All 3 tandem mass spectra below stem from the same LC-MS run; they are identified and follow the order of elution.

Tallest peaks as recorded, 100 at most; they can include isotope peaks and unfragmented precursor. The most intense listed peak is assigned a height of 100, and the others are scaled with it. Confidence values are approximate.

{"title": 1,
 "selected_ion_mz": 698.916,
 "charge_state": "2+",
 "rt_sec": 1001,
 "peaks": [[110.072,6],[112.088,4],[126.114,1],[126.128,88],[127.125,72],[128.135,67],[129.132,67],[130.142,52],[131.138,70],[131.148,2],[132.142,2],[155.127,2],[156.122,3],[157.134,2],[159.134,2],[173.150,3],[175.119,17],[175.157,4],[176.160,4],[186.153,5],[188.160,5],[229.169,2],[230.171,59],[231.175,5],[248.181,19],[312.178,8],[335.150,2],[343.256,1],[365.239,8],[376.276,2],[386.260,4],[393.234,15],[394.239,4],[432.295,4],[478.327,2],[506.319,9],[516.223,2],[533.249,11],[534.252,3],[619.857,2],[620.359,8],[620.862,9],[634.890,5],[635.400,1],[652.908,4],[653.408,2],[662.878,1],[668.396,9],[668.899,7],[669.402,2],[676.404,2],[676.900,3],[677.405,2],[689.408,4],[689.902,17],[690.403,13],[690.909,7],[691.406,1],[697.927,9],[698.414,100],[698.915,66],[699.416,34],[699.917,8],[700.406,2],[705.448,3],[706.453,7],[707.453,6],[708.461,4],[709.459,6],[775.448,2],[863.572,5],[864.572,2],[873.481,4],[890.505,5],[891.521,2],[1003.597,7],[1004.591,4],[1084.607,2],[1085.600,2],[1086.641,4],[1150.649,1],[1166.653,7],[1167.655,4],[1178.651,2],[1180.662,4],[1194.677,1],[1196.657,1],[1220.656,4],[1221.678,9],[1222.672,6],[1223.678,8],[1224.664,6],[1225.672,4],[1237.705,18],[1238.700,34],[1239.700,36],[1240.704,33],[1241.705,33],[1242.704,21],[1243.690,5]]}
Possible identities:
1) (+229.16)-YIK(+229.16)PTC(+57.02)R with an M+1 precursor	almost certain
Monoisotopic mass: 1394.8110 Da | Intensity explained: 66%
Peak identities:
m/z 112.088: R-NH3 immonium
m/z 126.128: reporter
m/z 127.125: reporter
m/z 128.135: reporter
m/z 129.132: reporter
m/z 130.142: reporter
m/z 131.138: reporter
m/z 131.148: reporter
m/z 132.142: reporter 13C
m/z 175.119: y1
m/z 230.171: cleaved tag
m/z 231.175: cleaved tag 13C
m/z 335.150: y2
m/z 365.239: a1
m/z 393.234: b1
m/z 394.239: b1 13C
m/z 478.327: a2
m/z 506.319: b2
m/z 516.223: y4-NH3
m/z 533.249: y4
m/z 534.252: y4 13C
m/z 689.408: p-H2O²⁺
m/z 689.902: p-NH3²⁺
m/z 690.403: p-NH3²⁺ 13C
m/z 690.909: p-NH3²⁺ 13C2
m/z 691.406: p-NH3²⁺ 13C3
m/z 698.414: p²⁺
m/z 698.915: p²⁺ 13C
m/z 699.416: p²⁺ 13C2
m/z 699.917: p²⁺ 13C3
m/z 863.572: b3
m/z 864.572: b3 13C
m/z 873.481: y5-NH3
m/z 890.505: y5
m/z 1003.597: y6

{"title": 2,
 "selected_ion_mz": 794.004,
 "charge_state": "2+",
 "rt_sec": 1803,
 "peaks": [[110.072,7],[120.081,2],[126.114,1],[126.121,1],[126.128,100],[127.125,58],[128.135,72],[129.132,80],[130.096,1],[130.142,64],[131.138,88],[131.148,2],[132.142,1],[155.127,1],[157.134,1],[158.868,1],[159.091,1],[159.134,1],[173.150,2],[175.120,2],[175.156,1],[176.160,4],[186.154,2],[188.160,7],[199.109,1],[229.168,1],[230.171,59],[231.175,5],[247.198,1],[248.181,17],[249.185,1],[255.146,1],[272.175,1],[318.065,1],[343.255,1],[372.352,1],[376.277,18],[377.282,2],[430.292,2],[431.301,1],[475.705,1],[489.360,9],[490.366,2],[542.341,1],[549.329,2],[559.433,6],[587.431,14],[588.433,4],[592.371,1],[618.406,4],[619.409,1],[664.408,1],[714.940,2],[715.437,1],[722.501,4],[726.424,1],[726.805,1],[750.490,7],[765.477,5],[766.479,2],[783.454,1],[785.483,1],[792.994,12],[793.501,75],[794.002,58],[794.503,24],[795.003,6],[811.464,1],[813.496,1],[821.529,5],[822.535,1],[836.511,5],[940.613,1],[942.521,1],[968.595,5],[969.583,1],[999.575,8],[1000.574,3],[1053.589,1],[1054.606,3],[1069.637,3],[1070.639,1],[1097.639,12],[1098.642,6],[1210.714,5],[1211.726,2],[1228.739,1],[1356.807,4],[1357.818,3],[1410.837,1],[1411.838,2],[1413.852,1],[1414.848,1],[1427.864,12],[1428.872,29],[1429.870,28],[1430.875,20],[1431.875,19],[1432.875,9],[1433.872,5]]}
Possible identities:
1) (+229.16)-K(+229.16)YAFELK(+229.16) with an M+1 precursor	almost certain
Monoisotopic mass: 1584.9848 Da | Intensity explained: 78%
Peak identities:
m/z 120.081: F immonium
m/z 126.121: reporter
m/z 126.128: reporter
m/z 127.125: reporter
m/z 128.135: reporter
m/z 129.132: reporter
m/z 130.142: reporter
m/z 131.138: reporter
m/z 131.148: reporter
m/z 132.142: reporter 13C
m/z 230.171: cleaved tag
m/z 231.175: cleaved tag 13C
m/z 376.277: y1
m/z 377.282: y1 13C
m/z 489.360: y2
m/z 490.366: y2 13C
m/z 549.329: b5²⁺
m/z 559.433: a1
m/z 587.431: b1
m/z 588.433: b1 13C
m/z 618.406: y3
m/z 619.409: y3 13C
m/z 722.501: a2
m/z 750.490: b2
m/z 765.477: y4
m/z 766.479: y4 13C
m/z 793.501: p²⁺
m/z 794.002: p²⁺ 13C
m/z 794.503: p²⁺ 13C2
m/z 795.003: p²⁺ 13C3
m/z 821.529: b3
m/z 822.535: b3 13C
m/z 836.511: y5
m/z 968.595: b4
m/z 999.575: y6
m/z 1000.574: y6 13C
m/z 1097.639: b5
m/z 1098.642: b5 13C
m/z 1210.714: b6
m/z 1211.726: b6 13C

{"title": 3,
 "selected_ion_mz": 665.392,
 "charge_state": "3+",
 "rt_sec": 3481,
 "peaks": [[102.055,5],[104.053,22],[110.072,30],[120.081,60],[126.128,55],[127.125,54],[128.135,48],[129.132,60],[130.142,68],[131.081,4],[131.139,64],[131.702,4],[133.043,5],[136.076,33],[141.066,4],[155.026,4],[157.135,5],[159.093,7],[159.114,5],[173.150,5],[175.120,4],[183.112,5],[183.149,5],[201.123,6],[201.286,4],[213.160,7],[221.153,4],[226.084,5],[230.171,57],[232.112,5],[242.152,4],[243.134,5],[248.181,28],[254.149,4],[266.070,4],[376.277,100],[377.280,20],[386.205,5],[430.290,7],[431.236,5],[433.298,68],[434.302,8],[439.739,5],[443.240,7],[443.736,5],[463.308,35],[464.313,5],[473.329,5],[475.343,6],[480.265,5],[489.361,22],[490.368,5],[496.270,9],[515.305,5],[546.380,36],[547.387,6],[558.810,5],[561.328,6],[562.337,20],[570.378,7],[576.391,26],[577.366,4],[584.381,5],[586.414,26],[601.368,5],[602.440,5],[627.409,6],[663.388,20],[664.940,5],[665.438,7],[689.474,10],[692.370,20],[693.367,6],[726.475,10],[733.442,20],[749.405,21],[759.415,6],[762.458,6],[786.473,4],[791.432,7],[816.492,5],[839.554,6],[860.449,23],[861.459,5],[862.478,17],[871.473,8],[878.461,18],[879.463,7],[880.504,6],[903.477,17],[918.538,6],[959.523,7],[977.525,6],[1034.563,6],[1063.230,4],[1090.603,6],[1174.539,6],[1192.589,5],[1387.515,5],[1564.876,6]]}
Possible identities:
1) (+229.16)-MVTMVSVLEDLIGK(+229.16) with an M+1 precursor	almost certain
Monoisotopic mass: 1992.1405 Da | Intensity explained: 52%
Peak identities:
m/z 102.055: E immonium
m/z 104.053: M immonium
m/z 126.128: reporter
m/z 127.125: reporter
m/z 128.135: reporter
m/z 129.132: reporter
m/z 130.142: reporter
m/z 131.139: reporter
m/z 230.171: cleaved tag
m/z 376.277: y1
m/z 377.280: y1 13C
m/z 433.298: y2
m/z 434.302: y2 13C
m/z 546.380: y3
m/z 547.387: y3 13C
m/z 561.328: b3
m/z 692.370: b4
m/z 791.432: b5
m/z 860.449: b6-H2O
m/z 861.459: b6-H2O 13C
m/z 878.461: b6
m/z 879.463: b6 13C
m/z 959.523: b7-H2O
m/z 977.525: b7
m/z 1090.603: b8

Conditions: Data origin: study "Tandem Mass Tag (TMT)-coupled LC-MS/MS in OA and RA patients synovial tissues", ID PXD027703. Taxon: Homo sapiens. The sample: run type: fraction series; material: synovial tissue; mixed groups: rheumatoid arthritis pools and osteoarthritis pools; extract: high pH reversed-phase peptide fraction. The peptides come from proteins digested with trypsin. The instrument in this experiment was Q Exactive; ions were fragmented by HCD.